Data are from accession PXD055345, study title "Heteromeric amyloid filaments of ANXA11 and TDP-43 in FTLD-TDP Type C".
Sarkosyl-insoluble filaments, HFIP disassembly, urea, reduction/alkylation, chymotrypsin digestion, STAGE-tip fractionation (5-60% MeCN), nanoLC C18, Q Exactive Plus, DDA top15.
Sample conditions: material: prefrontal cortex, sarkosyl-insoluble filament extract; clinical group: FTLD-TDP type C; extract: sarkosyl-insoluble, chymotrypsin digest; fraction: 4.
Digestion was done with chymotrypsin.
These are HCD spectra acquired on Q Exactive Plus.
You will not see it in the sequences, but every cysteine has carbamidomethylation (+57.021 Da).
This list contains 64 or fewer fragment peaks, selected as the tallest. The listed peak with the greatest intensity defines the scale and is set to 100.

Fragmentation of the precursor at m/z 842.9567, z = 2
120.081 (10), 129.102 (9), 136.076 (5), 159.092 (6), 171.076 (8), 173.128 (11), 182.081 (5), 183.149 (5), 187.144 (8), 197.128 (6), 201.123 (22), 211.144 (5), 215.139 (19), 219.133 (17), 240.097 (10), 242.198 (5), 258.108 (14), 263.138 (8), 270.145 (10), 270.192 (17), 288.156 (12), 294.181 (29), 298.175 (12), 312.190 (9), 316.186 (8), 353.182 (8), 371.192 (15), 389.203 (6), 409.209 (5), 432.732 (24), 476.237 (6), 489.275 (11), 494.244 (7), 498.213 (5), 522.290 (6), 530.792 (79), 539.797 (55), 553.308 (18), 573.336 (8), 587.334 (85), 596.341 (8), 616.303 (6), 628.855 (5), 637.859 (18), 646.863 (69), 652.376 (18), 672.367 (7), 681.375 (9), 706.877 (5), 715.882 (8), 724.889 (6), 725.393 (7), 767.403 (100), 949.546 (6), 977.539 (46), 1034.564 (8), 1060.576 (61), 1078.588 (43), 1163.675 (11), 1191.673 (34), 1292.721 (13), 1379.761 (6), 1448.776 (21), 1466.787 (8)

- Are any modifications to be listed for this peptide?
  No, none to report.

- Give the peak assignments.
  183.149 is int(IP-CO); 187.144 is int(LT-CO); 197.128 is int(LT-H2O); 201.123 is y2-H2O; 211.144 is int(IP); 215.139 is int(LT); 219.133 is y2; 242.198 is a2; 270.192 is b2; 288.156 is y3-H2O; 294.181 is int(PLT-H2O); 298.175 is int(TIT-H2O); 312.190 is int(PLT); 316.186 is int(TIT); 389.203 is int(ITSS); 432.732 is b8++; 476.237 is y5-H2O; 489.275 is b9++; 494.244 is y5; 530.792 is b10-H2O++; 539.797 is b10++; 553.308 is b5; 587.334 is b11-H2O++; 596.341 is b11++; 637.859 is b12-H2O++; 646.863 is b12++; 652.376 is b6; 681.375 is b13-H2O++; 724.889 is b14-H2O++; 725.393 is b14-H2O++ isotope; 767.403 is b7; 949.546 is a9; 977.539 is b9; 1060.576 is b10-H2O; 1078.588 is b10; 1163.675 is a11; 1191.673 is b11; 1292.721 is b12; 1379.761 is b13; 1448.776 is b14-H2O; 1466.787 is b14

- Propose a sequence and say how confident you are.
  RIPADVDPLTITSSLS (99%)